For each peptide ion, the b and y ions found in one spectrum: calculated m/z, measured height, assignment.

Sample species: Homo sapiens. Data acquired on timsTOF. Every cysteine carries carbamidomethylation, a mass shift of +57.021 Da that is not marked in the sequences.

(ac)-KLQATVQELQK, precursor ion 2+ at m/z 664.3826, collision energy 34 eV
275.1714 80 y2
284.1969 44 b2
412.2554 39 b3
483.2926 100 b4
584.3402 68 b5
645.3566 51 y5
683.4086 49 b6
744.4250 79 y6
811.4672 73 b7
845.4727 47 y7
916.5098 50 y8
940.5098 53 b8
1044.5684 50 y9
1053.5939 25 b9
1157.6525 30 y10

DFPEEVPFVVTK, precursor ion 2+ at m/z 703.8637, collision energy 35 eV
248.1605 51 y2
347.2289 23 y3
360.1554 67 b3
489.1980 27 b4
593.3657 75 y5
618.2406 40 b5
690.4185 90 y6
717.3090 62 b6
789.4869 53 y7
814.3618 32 b7
918.5295 100 y8
1047.5721 79 y9
1060.4985 27 b9
1144.6249 36 y10

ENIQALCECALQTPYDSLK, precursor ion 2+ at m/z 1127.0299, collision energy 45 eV
260.1969 41 y2
347.2289 51 y3
485.2354 100 b4
556.2725 54 b5
669.3566 60 b6
722.3719 90 y6
823.4196 46 y7
951.4782 64 y8
958.4299 22 b8
1064.5623 24 y9
1135.5994 49 y10
1189.4977 17 b10
1295.6300 23 y11
1302.5817 24 b11
1424.6726 36 y12
1531.6880 24 b13

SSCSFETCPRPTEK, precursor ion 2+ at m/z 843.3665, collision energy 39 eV
335.1020 86 b3
474.2558 53 y4
698.2450 75 b6
727.4097 33 y6
887.4404 53 y7
988.4880 31 y8
1117.5306 58 y9
1212.4772 90 b10
1264.5990 100 y10